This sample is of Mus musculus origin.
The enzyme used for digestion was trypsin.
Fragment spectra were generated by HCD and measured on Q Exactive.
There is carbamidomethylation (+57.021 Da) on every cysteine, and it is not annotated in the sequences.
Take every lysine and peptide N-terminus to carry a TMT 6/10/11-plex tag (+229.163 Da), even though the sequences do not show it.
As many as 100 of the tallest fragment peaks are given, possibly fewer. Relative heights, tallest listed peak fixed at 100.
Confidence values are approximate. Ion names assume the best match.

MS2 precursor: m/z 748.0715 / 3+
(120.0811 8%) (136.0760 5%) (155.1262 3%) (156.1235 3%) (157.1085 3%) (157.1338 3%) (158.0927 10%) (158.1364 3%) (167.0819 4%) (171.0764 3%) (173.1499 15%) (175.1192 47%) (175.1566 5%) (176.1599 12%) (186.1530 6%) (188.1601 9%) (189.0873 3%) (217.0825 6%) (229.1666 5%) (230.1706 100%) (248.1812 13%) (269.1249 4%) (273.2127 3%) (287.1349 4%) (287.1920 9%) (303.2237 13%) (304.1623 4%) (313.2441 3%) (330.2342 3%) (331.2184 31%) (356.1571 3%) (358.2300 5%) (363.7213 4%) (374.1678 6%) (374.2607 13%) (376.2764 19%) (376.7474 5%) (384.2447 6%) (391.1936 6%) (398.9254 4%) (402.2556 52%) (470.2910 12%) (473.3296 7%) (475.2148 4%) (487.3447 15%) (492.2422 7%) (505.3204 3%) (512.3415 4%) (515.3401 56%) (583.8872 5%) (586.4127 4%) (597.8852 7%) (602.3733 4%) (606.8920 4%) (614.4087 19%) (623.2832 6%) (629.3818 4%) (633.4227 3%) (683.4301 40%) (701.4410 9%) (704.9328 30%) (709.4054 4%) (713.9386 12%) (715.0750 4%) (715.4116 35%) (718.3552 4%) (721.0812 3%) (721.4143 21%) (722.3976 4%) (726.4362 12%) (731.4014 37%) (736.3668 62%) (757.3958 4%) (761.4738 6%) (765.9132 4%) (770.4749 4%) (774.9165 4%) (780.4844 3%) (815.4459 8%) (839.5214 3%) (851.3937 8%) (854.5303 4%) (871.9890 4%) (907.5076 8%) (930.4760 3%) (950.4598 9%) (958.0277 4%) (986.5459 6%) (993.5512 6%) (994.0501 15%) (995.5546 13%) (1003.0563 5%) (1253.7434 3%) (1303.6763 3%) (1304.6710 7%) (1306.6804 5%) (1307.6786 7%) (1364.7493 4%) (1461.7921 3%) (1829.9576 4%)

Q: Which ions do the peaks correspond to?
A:
175.1192 y1
304.1623 y2
391.1936 y3
492.2422 y4
623.2832 y5
736.3668 y6
851.3937 y7
950.4598 y8
1364.7493 y10
1461.7921 y11
731.4014 y11++
331.2184 b1
402.2556 b2
515.3401 b3
614.4087 b4
157.1085 y1-H2O
158.0927 y1-NH3
287.1349 y2-NH3
374.1678 y3-NH3
475.2148 y4-NH3
718.3552 y6-H2O
722.3976 y11-H2O++
765.9132 y12-H3PO4++
815.4459 y13-H3PO4++
871.9890 y14-H3PO4++
907.5076 y15-H3PO4++
384.2447 b2-H2O
683.4301 b5-H3PO4
780.4844 b6-H3PO4
597.8852 b8-H3PO4++
704.9328 b10-H3PO4++
761.4738 b11-H3PO4++
303.2237 a1
374.2607 a2
487.3447 a3
586.4127 a4
715.4116 parent-H3PO4+++
171.0764 internal-TS-H2O
189.0873 internal-TS
217.0825 internal-SE
512.3415 internal-PGK
629.3818 internal-GKVD
726.4362 internal-PGKVD
839.5214 internal-PGKVDL
230.1706 tag ion

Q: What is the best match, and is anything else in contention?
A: TALVS[+79.9663]PGKVDLMTSER - 99%